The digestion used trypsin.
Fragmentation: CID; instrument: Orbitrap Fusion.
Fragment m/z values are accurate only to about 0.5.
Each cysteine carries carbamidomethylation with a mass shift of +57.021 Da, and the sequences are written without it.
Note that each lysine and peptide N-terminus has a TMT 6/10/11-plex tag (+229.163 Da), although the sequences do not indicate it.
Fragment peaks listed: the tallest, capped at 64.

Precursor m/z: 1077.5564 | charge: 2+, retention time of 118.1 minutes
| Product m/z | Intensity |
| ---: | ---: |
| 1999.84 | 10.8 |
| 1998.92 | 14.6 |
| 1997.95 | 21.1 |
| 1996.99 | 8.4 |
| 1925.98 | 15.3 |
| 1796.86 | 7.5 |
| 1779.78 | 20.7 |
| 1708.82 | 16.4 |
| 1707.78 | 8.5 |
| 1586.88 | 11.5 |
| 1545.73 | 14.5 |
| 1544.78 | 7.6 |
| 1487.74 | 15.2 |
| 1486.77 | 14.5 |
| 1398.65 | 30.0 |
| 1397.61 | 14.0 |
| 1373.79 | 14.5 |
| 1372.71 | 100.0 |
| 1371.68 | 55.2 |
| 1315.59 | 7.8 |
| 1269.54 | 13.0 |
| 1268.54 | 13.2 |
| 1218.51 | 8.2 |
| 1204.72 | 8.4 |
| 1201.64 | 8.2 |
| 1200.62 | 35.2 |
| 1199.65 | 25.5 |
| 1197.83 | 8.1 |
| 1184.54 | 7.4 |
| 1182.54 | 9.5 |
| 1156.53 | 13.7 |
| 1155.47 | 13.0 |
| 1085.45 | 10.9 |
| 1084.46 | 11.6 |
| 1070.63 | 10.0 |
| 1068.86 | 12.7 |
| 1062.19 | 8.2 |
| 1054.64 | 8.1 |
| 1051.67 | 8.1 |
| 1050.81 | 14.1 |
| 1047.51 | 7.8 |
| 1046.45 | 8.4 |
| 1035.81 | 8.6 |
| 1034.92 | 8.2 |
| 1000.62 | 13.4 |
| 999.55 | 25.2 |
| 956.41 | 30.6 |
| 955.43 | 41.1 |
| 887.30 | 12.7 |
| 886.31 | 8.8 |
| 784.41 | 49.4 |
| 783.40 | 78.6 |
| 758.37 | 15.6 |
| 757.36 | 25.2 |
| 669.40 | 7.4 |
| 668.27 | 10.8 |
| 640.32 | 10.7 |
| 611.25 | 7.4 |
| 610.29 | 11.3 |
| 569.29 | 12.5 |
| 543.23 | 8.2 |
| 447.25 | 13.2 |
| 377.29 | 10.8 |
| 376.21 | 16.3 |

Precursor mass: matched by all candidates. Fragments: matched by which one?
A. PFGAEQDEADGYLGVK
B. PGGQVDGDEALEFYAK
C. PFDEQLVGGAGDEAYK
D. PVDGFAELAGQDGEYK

Answer: B
Matched ions (b and y): 2 for A, 20 for B, 4 for C and 4 for D.

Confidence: secure, 99%
Annotated peaks: {"y1": 376.21, "y2": 447.25, "b4": 569.29, "y3": 610.29, "a5": 640.32, "b5": 668.27, "y4": 757.36, "y4 M+1": 758.37, "b6": 783.40, "b6 M+1": 784.41, "b8": 955.43, "b8 M+1": 956.41, "y6": 999.55, "y6 M+1": 1000.62, "prec-H2O++": 1068.86, "y7": 1070.63, "b9": 1084.46, "b10": 1155.47, "y8-NH3": 1182.54, "y8": 1199.65, "b11": 1268.54, "b11 M+1": 1269.54, "y10": 1371.68, "b12": 1397.61, "y11": 1486.77, "y11 M+1": 1487.74, "b13": 1544.78, "b14": 1707.78}